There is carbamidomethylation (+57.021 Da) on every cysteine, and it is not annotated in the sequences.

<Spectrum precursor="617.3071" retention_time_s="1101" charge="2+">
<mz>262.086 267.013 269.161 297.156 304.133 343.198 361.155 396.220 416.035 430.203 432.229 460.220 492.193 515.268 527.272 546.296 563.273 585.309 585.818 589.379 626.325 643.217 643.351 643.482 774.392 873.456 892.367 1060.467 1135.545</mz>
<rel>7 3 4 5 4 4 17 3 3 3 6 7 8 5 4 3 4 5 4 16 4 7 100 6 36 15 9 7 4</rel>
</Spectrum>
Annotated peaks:
| m/z | ion |
|---|---|
| 546.30 | y5 |
| 643.35 | y6 |
| 774.39 | y7 |
| 873.46 | y8 |
| 361.16 | b4 |
| 460.22 | b5 |
| 626.33 | y6-NH3 |
| 297.16 | b4-CH4SO |
| 396.22 | b5-CH4SO |
| 432.23 | a5 |
| 585.31 | precursor-CH4SO++ |
| 262.09 | internal GGM(+15.99) |
| 304.13 | internal GM(+15.99)V |
Sequence: VGGM(+15.99)VMPGSVQR (very likely, 90%)
Modified residues: oxidation on M4
Monoisotopic mass: 1232.6006 Da
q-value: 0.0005
Species: Escherichia coli
Observed mass: 1232.600 Da

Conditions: The sample material stems from Escherichia coli. Conditions of this sample: extract: anti-FLAG magnetic bead pull-down. The protease here was trypsin. MS used: Orbitrap Exploris 480.